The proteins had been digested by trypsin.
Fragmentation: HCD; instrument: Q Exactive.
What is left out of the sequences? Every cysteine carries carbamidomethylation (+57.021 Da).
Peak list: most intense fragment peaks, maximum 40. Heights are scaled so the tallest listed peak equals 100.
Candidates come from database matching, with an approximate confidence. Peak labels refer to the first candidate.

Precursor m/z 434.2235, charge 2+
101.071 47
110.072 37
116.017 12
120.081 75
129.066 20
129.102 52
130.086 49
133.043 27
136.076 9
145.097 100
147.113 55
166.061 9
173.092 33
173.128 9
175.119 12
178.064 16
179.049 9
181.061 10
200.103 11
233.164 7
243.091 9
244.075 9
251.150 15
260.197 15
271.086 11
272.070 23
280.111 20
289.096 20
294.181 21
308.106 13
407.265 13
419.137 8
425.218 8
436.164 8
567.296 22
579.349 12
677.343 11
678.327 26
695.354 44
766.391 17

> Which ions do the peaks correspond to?
147.11 -> y1 +K; 260.20 -> y2 +L; 407.27 -> y3 +F; 567.30 -> y4 +C; 695.35 -> y5 +Q; 766.39 -> y6 +A; 173.09 -> b2 +TA; 129.10 -> y1-H2O; 130.09 -> y1-NH3; 678.33 -> y5-NH3; 145.10 -> a2; 425.22 -> p-H2O(2+); 200.10 -> int. AQ; 280.11 -> int. CF-CO; 289.10 -> int. QC; 308.11 -> int. CF; 436.16 -> int. QCF; 101.07 -> immonium Q; 120.08 -> immonium F; 133.04 -> immonium C(cam)

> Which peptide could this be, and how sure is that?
{"TAQCFLK": "high"}

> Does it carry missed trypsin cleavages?
The peptide contains none.

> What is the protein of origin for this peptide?
Pre-mRNA splicing factor PRP8, putative (A0A5S6PAX0), residues 1240 to 1246 (other genes whose proteins hold it: 1).

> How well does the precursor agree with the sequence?
Using the theoretical m/z of 434.2233, one obtains an error of +0.5 ppm.